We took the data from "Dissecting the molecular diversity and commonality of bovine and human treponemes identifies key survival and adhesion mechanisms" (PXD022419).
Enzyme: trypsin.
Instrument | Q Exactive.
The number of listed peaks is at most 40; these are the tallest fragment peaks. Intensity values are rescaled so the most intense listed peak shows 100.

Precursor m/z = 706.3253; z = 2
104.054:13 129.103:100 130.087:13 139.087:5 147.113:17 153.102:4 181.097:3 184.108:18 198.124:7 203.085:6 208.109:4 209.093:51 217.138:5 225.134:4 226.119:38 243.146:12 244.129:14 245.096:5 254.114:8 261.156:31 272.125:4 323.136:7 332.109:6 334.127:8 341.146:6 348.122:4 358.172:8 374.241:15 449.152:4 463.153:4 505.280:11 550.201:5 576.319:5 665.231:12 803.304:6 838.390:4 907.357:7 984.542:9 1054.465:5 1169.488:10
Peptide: NKDTDMMAMLNK
Assignment confidence: 99%
Calculated mass: 1410.6305 Da
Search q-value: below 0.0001
Precursor neutral mass: 1410.636 Da
Residues the ladder does not order: N1-K2, T4-D5
Peaks accounted for: immonium M 104.054; y1-H2O 129.103; y1-NH3 130.087; y1 147.113; internal MA 203.085; b2-H2O 225.134; b2-NH3 226.119; b2 243.146; y2-NH3 244.129; y2 261.156; internal DTD 332.109; internal MMA 334.127; b3-NH3 341.146; internal TDM 348.122; b3 358.172; y3 374.241; internal DMMA 449.152; internal DTDM 463.153; y4 505.280; y5 576.319; y7 838.390; b8 907.357; y9 1054.465; y10 1169.488